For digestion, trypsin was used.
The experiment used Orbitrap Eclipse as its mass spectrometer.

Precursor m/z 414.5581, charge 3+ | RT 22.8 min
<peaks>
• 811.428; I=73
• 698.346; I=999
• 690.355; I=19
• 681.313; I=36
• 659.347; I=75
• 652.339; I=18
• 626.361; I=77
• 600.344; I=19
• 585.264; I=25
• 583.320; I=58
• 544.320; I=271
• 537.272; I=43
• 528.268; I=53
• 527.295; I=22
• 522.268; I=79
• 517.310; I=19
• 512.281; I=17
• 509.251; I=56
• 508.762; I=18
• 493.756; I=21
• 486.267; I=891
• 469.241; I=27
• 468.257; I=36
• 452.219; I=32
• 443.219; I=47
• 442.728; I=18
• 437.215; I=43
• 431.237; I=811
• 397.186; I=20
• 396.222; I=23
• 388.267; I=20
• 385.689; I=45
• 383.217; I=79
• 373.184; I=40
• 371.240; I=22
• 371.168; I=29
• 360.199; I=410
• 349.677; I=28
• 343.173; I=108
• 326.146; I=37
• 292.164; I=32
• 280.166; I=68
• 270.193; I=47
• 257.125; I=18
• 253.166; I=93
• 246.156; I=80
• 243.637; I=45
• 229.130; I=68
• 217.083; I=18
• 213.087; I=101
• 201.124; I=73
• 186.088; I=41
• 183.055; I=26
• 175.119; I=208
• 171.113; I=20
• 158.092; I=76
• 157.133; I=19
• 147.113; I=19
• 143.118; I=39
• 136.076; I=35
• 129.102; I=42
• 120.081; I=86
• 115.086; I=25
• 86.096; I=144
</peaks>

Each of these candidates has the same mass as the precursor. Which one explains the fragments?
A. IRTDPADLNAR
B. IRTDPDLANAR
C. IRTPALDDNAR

Answer B: IRTDPDLANAR. Matched fragment ions of the b and y series: 10 for A, 15 for B and 5 for C.

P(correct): 0.99
Assignments: 175.119 -> y1; 246.156 -> y2; 360.199 -> y3; 431.237 -> y4; 544.320 -> y5; 659.347 -> y6; 270.193 -> b2; 371.240 -> b3; 486.267 -> b4; 243.637 -> b4^2+; 583.320 -> b5; 292.164 -> b5^2+; 698.346 -> b6; 349.677 -> b6^2+; 811.428 -> b7; 158.092 -> y1-NH3; 229.130 -> y2-NH3; 343.173 -> y3-NH3; 527.295 -> y5-NH3; 253.166 -> b2-NH3; 468.257 -> b4-H2O; 469.241 -> b4-NH3; 186.088 -> internal-AN; 213.087 -> internal-DP; 217.083 -> internal-TD; 257.125 -> internal-ANA; 373.184 -> internal-RTD; 86.096 -> imm L/I